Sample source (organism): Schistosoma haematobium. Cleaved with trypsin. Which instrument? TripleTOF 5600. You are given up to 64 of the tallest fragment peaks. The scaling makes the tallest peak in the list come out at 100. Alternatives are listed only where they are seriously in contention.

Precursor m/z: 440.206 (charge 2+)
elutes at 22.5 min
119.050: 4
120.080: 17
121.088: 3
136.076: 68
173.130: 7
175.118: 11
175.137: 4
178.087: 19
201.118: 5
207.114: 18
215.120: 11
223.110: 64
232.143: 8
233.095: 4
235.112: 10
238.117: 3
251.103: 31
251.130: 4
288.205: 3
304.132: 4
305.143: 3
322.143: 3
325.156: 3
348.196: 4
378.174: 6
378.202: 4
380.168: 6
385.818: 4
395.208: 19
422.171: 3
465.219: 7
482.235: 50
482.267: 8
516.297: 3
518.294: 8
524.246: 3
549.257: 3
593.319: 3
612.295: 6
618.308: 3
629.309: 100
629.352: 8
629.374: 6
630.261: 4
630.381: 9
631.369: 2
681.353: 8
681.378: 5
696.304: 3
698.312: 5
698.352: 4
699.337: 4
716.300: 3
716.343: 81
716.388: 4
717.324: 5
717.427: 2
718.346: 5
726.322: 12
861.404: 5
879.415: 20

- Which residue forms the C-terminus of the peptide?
  Arginine (R)

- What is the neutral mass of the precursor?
  878.397 Da; that is (m/z − 1.00728) times 2.

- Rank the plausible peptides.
  1. YSFSYGR - high

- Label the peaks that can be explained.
  y1 +R 175.118
y2 +G 232.143
y3 +Y 395.208
y4 +S 482.235
y5 +F 629.309
y6 +S 716.343
b2 +YS 251.103
y2-NH3 215.120
y3-NH3 378.174
y4-NH3 465.219
b2-H2O 233.095
b3-H2O 380.168
b5-H2O 630.261
a2 223.110
internal-SFS-H2O 304.132
internal-SFS 322.143
imm F 120.080
imm Y 136.076

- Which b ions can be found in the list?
  b2.

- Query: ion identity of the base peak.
  The m/z 629.309 peak is y5, meaning the last 5 residues (FSYGR), charge 1+.